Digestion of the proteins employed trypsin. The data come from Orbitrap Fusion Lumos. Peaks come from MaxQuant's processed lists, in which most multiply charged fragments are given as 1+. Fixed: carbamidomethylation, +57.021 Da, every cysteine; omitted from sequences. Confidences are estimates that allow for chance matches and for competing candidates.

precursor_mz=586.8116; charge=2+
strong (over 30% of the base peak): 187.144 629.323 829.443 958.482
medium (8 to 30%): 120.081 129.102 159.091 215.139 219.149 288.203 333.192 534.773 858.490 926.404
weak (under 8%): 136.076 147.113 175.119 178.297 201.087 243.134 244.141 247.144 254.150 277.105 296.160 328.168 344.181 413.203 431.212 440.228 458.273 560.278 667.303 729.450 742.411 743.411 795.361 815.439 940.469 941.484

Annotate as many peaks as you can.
{"175.119": "y1", "288.203": "y2", "629.323": "y5", "742.411": "y6", "829.443": "y7", "958.482": "y8", "215.139": "b2", "344.181": "b3", "431.212": "b4", "940.469": "y8-H2O", "413.203": "b4-H2O", "187.144": "a2", "243.134": "internal-IE"}

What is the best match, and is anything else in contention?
{"TIESLPEDLR": "near certain"}

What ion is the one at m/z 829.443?
mz=829.443; ion=y7; description=the last 7 residues (SLPEDLR), charge 1+

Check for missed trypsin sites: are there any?
None present.

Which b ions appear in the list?
b2, b3 and b4.

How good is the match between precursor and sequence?
+0.2 ppm, based on a calculated m/z of 586.8115.